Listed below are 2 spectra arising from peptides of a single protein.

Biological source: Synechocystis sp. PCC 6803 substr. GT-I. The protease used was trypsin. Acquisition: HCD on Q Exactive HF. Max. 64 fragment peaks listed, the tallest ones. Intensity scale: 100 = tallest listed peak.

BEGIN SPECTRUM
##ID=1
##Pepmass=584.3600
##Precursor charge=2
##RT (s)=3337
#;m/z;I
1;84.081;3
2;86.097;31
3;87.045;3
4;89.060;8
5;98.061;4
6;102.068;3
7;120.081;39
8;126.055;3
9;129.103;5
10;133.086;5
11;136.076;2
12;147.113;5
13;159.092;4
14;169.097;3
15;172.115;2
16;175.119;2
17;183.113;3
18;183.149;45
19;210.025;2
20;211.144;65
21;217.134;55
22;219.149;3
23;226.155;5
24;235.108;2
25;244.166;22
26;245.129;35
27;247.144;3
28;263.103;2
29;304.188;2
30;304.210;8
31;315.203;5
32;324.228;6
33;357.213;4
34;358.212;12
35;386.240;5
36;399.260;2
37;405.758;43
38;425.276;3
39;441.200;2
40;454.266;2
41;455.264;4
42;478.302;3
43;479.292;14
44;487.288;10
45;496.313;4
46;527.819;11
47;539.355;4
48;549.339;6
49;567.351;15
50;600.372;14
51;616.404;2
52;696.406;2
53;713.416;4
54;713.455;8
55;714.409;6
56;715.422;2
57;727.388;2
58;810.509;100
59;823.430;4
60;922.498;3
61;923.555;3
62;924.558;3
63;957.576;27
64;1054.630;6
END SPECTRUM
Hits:
  LPFPLLTAAPK 0.99
Annotation: 810.509 -> y8 | 211.144 -> b2 | 217.134 -> int. PF-CO | 183.149 -> a2 | 405.758 -> y8(2+) | 120.081 -> F immonium | 245.129 -> int. PF | 86.097 -> L/I immonium | 957.576 -> y9 | 244.166 -> y2 | 567.351 -> int. PLLTAA | 479.292 -> y9(2+) | 600.372 -> y6 | 358.212 -> b3 | 527.819 -> y10(2+) | 487.288 -> y5 | 713.455 -> y7 | 1054.630 -> y10 | 324.228 -> int. PLL | 147.113 -> y1 | 315.203 -> y3 | 386.240 -> y4 | 129.103 -> y1-H2O | 226.155 -> y2-H2O | 357.213 -> int. LTAA | 496.313 -> int. PLLTA | 455.264 -> b4 | 84.081 -> K-NH3 immonium | 924.558 -> b9 | 169.097 -> int. AP | 425.276 -> int. PLLT | 399.260 -> int. LLTA

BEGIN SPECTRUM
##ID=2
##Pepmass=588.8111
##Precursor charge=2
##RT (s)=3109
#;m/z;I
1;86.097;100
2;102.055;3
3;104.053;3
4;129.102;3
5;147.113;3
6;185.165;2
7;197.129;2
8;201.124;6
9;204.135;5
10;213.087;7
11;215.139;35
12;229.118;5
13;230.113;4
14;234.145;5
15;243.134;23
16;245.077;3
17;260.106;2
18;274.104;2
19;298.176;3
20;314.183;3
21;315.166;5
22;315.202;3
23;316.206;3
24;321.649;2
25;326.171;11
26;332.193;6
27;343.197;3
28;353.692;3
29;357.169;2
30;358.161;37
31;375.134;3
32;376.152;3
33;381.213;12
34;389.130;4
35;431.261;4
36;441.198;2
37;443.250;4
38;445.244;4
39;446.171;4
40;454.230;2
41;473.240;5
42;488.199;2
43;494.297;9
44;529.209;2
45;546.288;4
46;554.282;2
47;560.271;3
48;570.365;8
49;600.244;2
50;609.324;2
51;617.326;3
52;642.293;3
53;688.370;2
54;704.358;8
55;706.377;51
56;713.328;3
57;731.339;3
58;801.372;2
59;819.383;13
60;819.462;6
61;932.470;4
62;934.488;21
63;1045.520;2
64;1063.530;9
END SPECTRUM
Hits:
  IEDIPDIFSK 0.99
Annotation: 86.097 -> L/I immonium | 706.377 -> y6 | 358.161 -> b3 | 215.139 -> a2 | 243.134 -> b2 | 934.488 -> y8 | 381.213 -> y3 | 326.171 -> int. DIP | 494.297 -> y4 | 1063.530 -> y9 | 213.087 -> int. PD | 819.462 -> y7 | 201.124 -> int. DI-CO | 473.240 -> int. PDIF | 229.118 -> int. DI | 234.145 -> y2 | 353.692 -> y6(2+) | 102.055 -> E immonium | 129.102 -> y1-H2O | 147.113 -> y1 | 245.077 -> int. ED | 560.271 -> int. PDIFS | 609.324 -> y5 | 1045.520 -> y9-H2O | 688.370 -> y6-H2O | 441.198 -> int. DIPD

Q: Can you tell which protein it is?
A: Ferredoxin--nitrite reductase (nirA, Q55366).

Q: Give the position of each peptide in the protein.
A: IEDIPDIFSK (103-112), LPFPLLTAAPK (281-291).

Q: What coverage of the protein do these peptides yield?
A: 21 out of 502 residues (4%).